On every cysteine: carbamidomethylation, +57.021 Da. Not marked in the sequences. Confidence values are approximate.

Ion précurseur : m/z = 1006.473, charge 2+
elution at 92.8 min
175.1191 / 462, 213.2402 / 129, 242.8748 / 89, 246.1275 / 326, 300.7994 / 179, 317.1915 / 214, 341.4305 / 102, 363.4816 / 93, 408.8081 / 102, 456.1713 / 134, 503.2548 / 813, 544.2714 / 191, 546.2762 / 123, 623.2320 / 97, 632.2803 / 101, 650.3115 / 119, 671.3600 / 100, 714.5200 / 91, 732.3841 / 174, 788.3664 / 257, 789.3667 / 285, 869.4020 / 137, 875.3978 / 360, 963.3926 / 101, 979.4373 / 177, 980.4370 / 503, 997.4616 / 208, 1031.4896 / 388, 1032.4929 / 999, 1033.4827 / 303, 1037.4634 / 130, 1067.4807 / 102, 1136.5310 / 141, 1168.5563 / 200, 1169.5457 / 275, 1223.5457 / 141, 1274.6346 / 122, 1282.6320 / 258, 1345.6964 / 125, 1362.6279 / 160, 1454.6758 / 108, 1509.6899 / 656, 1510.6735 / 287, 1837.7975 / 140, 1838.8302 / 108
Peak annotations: no ion series assigned
Top hit: no peptide assigned
Neutral mass: 2010.931 Da

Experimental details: Sample origin: Rattus norvegicus. The study asks how long-term dietary disulfiram changes the liver proteome in relation to its anti-obesity effects. Male Sprague-Dawley rats were fed standard diet alone or supplemented with a low or high dose of disulfiram for 12 weeks (8 per group). Livers were analysed by label-free proteomics. Sample details: strain: Sprague-Dawley; material: liver; treatment: disulfiram; dose: 100 mg/kg body weight; medium: standard diet; time: 12 weeks. Peptides were generated by digestion with trypsin. Tandem mass spectra were obtained on Q Exactive by means of HCD fragmentation.